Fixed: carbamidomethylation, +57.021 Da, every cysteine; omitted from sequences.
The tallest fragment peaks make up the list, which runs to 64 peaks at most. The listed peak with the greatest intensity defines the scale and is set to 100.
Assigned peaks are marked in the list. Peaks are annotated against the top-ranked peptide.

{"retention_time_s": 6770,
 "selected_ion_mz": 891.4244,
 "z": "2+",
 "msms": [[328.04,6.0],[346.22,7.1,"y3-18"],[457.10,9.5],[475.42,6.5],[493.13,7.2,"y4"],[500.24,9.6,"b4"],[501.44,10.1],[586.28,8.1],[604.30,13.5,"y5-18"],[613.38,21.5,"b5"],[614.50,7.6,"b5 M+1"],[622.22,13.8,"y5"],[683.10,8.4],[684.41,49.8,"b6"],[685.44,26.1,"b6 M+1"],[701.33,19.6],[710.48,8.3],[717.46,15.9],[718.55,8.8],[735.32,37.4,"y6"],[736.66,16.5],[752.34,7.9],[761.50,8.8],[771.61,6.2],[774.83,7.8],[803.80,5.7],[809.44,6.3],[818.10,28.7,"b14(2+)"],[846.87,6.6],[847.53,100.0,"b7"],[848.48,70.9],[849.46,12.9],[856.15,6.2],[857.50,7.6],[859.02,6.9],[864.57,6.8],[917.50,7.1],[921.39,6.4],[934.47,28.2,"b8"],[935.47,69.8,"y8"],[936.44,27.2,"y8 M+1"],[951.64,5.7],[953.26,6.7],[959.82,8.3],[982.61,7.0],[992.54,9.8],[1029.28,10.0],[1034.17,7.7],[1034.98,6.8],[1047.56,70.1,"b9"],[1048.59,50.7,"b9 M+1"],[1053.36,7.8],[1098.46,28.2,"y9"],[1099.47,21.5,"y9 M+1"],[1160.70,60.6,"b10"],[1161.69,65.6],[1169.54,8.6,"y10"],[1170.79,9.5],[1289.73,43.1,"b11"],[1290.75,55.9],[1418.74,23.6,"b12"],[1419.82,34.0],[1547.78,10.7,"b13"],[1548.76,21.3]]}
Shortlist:
- DLDRIAYSLLEEESE (0.99)
Modifications: none; Explained intensity: 58%; Taxon: Schizosaccharomyces pombe

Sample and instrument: Sampled organism(s): Schizosaccharomyces pombe OY26. The sample: strain: oy26; material: whole cell lysate; extract: in-gel digest with AspN. Enzyme: Asp-N. Peptides were fragmented with CID and the spectra were recorded on LTQ Orbitrap Elite. Fragment tolerance: 0.5 m/z.